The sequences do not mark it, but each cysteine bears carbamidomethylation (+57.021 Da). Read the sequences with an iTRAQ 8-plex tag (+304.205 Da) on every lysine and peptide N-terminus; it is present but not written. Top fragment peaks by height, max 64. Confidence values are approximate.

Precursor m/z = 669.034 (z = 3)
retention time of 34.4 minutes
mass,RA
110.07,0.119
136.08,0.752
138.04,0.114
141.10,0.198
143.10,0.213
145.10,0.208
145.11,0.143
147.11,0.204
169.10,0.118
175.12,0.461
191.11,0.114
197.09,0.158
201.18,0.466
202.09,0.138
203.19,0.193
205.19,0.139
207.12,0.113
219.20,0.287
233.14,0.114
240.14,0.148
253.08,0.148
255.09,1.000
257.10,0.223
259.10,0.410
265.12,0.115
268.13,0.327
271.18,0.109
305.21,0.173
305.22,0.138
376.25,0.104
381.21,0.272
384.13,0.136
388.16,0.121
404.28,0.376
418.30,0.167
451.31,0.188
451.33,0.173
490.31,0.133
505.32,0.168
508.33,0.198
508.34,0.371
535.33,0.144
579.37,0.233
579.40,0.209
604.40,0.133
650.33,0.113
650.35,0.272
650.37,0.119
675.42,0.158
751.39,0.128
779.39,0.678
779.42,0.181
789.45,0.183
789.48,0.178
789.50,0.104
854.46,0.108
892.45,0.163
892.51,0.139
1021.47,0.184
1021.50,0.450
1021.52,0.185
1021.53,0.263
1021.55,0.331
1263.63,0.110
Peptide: VMDEIEIEYAGK
Posterior probability: 0.99
Modified residues: only the fixed ones
Theoretical neutral mass: 2004.0699 Da
Peaks accounted for:
ion	m/z
imm Y	136.08
b1	404.28
y2	508.34
b2	535.33
y3	579.37
b3	650.35
b4	779.39
y5-NH3	854.46
b6	1021.52
b8	1263.63

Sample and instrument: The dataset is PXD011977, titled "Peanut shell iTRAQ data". Material from Arachis hypogaea was analysed. Recorded for this sample: run type: fraction series; material: shell; extract: high-pH reversed-phase peptide fraction; itraq channels: mixed treatment conditions. Proteolysis: trypsin. The instrument in this experiment was TripleTOF 5600.